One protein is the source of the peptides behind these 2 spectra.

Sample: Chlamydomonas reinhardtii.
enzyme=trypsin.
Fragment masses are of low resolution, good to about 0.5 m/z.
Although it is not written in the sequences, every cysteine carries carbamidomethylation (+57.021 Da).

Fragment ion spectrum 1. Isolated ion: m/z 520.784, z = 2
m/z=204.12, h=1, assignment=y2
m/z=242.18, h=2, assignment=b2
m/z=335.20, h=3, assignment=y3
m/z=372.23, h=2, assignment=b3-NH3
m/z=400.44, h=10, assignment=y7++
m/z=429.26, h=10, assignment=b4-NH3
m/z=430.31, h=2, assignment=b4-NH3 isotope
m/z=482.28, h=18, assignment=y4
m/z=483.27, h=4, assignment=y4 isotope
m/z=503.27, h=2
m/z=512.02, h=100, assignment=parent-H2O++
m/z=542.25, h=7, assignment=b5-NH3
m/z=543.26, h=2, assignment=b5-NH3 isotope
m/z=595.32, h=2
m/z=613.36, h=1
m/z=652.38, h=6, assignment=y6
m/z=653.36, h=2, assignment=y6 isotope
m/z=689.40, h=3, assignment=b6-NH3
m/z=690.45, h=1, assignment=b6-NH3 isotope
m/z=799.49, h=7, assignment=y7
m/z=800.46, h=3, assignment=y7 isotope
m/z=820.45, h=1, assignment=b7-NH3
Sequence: QLFGLFMGK
Estimated probability: 0.99

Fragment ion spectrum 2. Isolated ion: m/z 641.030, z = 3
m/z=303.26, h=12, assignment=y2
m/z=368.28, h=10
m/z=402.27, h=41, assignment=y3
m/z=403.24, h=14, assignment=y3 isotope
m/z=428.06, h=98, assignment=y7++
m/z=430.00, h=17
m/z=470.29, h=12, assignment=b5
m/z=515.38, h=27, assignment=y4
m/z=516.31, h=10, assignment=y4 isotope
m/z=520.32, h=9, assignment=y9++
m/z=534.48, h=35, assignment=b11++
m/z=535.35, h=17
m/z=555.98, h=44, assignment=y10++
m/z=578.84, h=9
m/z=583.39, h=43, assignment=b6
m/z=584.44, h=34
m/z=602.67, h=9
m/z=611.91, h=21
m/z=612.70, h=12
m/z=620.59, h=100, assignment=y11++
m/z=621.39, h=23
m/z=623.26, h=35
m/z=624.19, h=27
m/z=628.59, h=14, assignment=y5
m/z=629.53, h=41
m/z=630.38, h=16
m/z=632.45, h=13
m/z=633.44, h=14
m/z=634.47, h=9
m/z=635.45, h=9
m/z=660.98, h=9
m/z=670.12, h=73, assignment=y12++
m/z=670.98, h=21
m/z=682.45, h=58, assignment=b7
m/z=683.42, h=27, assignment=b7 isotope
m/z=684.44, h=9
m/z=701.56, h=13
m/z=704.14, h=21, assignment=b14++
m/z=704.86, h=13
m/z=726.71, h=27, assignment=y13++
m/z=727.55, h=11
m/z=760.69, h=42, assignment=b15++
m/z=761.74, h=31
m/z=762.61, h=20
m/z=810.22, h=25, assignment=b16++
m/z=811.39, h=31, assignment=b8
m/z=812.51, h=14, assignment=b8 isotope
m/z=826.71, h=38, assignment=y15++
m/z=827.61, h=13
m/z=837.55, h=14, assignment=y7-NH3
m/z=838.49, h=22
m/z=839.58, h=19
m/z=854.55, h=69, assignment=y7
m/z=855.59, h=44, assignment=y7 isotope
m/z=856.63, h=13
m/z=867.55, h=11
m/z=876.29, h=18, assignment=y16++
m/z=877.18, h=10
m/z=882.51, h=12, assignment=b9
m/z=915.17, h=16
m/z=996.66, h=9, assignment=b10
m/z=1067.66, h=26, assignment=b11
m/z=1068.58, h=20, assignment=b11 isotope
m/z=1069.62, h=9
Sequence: GLVEALVEANAPELLVQR
Estimated probability: 0.99

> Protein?
Beta-catenin-like protein 1 N-terminal domain-containing protein (CHLRE_02g093300v5, A0A2K3E1E8).

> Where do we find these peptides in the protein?
GLVEALVEANAPELLVQR (211-228), QLFGLFMGK (408-416).

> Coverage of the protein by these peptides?
The covered part amounts to 27 of 762 residues (4%).